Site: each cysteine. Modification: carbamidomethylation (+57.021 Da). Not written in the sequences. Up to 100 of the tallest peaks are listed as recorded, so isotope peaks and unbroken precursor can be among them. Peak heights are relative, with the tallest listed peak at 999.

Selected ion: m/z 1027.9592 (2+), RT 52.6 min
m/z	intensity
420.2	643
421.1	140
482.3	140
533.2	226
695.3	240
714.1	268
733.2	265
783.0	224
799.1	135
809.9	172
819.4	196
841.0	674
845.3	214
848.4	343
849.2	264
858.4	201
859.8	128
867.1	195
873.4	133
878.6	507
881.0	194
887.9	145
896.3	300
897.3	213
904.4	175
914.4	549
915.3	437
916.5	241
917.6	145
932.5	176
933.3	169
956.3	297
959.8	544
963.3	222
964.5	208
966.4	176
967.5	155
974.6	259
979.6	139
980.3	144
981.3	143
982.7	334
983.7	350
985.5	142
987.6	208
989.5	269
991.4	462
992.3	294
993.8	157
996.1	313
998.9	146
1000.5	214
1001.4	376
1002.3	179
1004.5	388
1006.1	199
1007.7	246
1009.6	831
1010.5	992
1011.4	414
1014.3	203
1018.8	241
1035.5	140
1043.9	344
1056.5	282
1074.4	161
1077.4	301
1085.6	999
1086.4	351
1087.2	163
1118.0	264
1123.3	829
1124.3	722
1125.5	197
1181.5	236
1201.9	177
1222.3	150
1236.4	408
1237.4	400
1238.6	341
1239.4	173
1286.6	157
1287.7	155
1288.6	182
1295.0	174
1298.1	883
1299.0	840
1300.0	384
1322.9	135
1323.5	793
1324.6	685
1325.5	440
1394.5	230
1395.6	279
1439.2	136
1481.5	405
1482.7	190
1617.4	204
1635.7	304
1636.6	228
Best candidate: Q(deam)LDSESASLCDDSLISADK (0.98)
Elemental formula: C82H135N21O38S | Share of listed intensity explained: 26% | Backbone bonds with an ion: 10 of 18 | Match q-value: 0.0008 | Observed mass: 2053.904 Da | Residues whose order the peaks leave open: Q1-E5, S13-L14, S16-K19
Annotated peaks: 420.2 (y4); 421.1 (y4 isotope); 482.3 (y9++); 533.2 (y5); 714.1 (b7-H2O); 733.2 (y7); 848.4 (y8); 963.3 (y9); 1018.8 (p-H2O++); 1074.4 (b10-H2O); 1123.3 (y10); 1124.3 (y10 isotope); 1236.4 (y11); 1237.4 (y11 isotope); 1323.5 (y12); 1324.6 (y12 isotope); 1394.5 (y13); 1481.5 (y14); 1482.7 (y14 isotope); 1635.7 (b15); 1636.6 (b15 isotope)

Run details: The peptides result from digestion with trypsin. The spectra were recorded with CID fragmentation. MS2 resolution: low (0.5 m/z tolerance).